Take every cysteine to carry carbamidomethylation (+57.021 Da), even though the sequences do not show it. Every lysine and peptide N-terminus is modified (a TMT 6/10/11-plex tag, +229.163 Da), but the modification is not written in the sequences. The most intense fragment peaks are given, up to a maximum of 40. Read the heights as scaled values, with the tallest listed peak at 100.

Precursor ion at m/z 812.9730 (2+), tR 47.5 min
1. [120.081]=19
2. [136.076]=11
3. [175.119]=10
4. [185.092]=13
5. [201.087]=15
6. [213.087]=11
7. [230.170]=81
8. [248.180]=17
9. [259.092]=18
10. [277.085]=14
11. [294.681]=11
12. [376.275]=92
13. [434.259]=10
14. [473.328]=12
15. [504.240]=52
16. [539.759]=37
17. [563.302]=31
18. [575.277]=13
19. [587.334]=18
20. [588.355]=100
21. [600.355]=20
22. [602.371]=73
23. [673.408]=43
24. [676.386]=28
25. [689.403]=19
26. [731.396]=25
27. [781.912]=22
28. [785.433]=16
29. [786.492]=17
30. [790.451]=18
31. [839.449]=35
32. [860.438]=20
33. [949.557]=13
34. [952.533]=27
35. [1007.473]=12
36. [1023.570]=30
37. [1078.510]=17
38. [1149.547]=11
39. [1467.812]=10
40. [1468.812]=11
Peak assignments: 120.081 = imm. F, 136.076 = imm. Y, 230.170 = intact tag, 376.275 = y1, 434.259 = b2, 563.302 = b3, 587.334 = y8-H2O++, 602.371 = y3, 673.408 = y4, 676.386 = b4, 786.492 = y5, 839.449 = b5, 949.557 = y6, 952.533 = b6, 1023.570 = b7
Call: GFELYIAPEK
Confidence: high
Chemical formula: C72[13C]8H123N13[15N]2O20
Theoretical neutral mass: 1623.9278 Da
Intensity explained: 50%
Backbone bonds with an ion: 7 of 9
Taxon: Oceanidesulfovibrio marinus
Observed mass: 1623.931 Da
Order not fixed by the main ion series: G1-F2, P8-E9
Likely interfering peptide: EQLMEM[Oxidation]AAEELETTPDK (3+), giving 588.355 = y3, 600.355 = b3, 689.403 = y4, 731.396 = b4, 790.451 = y5, 860.438 = b5, 1007.473 = b6, 1078.510 = b7, 1149.547 = b8

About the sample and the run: In terms of species, the sample is from Oceanidesulfovibrio marinus. Conditions of this sample: run type: fraction series; strain: CS1; material: cells. The digest was prepared with trypsin. MS instrument: Q Exactive Plus | fragmentation: HCD.